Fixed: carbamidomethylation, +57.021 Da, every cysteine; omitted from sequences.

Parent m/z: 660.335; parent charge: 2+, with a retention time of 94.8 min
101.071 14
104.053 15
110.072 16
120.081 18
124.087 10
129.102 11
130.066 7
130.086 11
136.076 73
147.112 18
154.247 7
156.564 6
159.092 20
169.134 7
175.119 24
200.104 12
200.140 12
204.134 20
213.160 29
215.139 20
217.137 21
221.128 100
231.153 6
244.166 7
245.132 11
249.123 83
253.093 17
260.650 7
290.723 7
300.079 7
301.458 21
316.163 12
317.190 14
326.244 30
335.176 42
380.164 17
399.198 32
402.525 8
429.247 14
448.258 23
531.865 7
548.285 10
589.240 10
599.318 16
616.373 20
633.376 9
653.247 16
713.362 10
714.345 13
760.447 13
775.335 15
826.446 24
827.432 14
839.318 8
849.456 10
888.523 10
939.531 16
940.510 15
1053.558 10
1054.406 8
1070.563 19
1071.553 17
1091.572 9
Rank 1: TFMLIN[Deamidated]SLHDK, almost certain
Modifications: deamidation on N6 | Formula: C59H94N14O18S | Monoisotopic mass: 1318.6591 Da | Intensity explained: 35% | Bond coverage: 7 of 10 | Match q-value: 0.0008 | Order not shown by the fragments: T1-F2, S7-L8, H9-D10
Marked peaks: 147.112 is y1; 399.198 is y3; 599.318 is y5; 714.345 is y6; 827.432 is y7; 940.510 is y8; 1071.553 is y9; 249.123 is b2; 380.164 is b3; 129.102 is y1-H2O; 130.086 is y1-NH3; 221.128 is a2; 104.053 is Imm-M; 110.072 is Imm-H; 120.081 is Imm-F

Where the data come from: Origin (species): Sus scrofa domesticus. Protease: trypsin. Spectra were recorded on Q Exactive HF using HCD fragmentation.